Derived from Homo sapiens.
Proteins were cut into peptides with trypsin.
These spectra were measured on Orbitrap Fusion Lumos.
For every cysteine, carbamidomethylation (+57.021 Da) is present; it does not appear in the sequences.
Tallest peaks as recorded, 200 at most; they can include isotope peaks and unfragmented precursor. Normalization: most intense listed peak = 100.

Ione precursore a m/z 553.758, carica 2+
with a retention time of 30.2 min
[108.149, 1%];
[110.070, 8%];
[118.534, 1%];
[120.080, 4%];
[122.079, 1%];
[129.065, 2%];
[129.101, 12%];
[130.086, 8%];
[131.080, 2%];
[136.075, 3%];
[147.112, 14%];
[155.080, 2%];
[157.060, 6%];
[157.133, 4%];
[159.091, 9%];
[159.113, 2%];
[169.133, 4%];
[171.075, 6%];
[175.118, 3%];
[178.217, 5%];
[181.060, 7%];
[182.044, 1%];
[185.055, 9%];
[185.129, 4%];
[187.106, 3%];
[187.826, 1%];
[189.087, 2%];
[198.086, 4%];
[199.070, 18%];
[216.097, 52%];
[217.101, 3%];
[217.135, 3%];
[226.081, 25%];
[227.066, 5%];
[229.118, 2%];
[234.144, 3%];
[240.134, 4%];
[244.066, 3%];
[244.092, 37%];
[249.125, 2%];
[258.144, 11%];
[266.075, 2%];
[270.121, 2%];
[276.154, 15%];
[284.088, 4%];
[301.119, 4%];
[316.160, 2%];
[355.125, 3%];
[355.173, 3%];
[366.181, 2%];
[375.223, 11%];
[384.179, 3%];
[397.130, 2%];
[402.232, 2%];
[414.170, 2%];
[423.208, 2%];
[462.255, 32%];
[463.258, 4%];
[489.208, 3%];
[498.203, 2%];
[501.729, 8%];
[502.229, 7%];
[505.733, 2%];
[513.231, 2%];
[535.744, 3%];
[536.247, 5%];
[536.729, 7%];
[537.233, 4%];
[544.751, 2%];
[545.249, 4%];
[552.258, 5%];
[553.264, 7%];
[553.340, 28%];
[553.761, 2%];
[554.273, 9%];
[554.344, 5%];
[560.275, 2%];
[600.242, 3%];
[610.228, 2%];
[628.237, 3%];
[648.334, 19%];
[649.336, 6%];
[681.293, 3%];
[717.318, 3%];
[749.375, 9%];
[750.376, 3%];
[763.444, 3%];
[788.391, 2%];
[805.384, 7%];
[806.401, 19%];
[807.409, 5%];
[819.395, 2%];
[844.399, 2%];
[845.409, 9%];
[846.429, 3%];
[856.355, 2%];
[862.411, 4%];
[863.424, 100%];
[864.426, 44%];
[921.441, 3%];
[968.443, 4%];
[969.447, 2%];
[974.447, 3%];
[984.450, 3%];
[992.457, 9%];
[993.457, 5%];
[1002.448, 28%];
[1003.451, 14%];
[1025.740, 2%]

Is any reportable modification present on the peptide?
No, nothing to report.

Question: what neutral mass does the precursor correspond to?
The calculation (m/z − 1.00728) × 2 returns 1105.501 Da.

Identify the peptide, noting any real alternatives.
NEGGTWSVEK
ID confidence: 0.99
Competing matches: none

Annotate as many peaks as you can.
y1-H2O: 129.10
y1-NH3: 130.09
y1: 147.11
imm(W): 159.09
internal SV-CO: 159.11
internal SV: 187.11
a2: 216.10
a2+i: 217.10
b2-H2O: 226.08
b2-NH3: 227.07
internal VE: 229.12
b2: 244.09
y2-H2O: 258.14
y2: 276.15
b3-NH3: 284.09
y5-NH3²⁺: 316.16
y3: 375.22
y8-H2O²⁺: 423.21
y4: 462.26
y4+i: 463.26
internal WSVE: 502.23
precursor-H2O²⁺: 544.75
precursor-NH3²⁺: 545.25
precursor²⁺: 553.76
b6-NH3: 628.24
y5: 648.33
y5+i: 649.34
y6: 749.38
y6+i: 750.38
y7-H2O: 788.39
y7: 806.40
y7+i: 807.41
y8-H2O: 845.41
y8: 863.42
y8+i: 864.43
y9-H2O: 974.45
y9: 992.46
y9+i: 993.46

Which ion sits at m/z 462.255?
Ion y4 is the peak at m/z 462.255: the last 4 residues (SVEK), charge 1+.